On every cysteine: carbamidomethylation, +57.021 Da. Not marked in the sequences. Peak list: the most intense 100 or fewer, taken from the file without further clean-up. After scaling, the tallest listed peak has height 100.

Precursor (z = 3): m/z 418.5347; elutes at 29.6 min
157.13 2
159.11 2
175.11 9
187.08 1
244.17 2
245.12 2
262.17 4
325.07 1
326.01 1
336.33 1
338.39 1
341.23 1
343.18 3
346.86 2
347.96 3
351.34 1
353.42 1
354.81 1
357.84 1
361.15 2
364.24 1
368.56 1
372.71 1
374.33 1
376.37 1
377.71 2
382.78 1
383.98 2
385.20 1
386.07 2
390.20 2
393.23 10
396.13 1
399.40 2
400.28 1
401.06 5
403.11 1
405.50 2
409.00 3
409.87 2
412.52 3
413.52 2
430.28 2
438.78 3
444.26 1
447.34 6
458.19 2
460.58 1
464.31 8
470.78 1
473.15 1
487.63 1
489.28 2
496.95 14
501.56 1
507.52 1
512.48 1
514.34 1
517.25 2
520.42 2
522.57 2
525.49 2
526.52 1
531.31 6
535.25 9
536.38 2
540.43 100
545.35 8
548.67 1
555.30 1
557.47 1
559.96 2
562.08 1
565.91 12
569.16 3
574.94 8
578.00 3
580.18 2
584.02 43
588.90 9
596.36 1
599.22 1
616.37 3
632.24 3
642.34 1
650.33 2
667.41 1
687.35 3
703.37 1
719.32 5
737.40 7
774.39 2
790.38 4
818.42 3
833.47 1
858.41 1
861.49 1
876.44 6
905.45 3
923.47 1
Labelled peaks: 393.23 = y3 +MSR, 464.31 = y4 +A, 535.25 = y5 +A, 737.40 = y7 +SD, 584.02 = y11^2, 719.32 = b7, 790.38 = b8 +A, 876.44 = y8-NH3, 343.18 = b4-H2O, 175.11 = y1 or b2, 496.95 = y9^2 or b10^2, 540.43 = y10^2 or b11^2, 536.38 = y5+i
Proposed sequence: SSSVRSDAAMSR 0.99
Elemental formula: C47H84N18O20S
Mass error: -0.6 ppm
Share of listed intensity explained: 53%
Bond coverage: 5 of 11
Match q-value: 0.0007
Source protein: Junctophilin (JPH1, A0A6J0TAR7)
Species: Pogona vitticeps
Order taken from the database: S2-R5, S6-D7, M10-R12

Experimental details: Taxonomy: Pogona vitticeps. Enzyme used for proteolysis: trypsin. The data come from Orbitrap Fusion Lumos. MS2 resolution: low (0.5 m/z tolerance).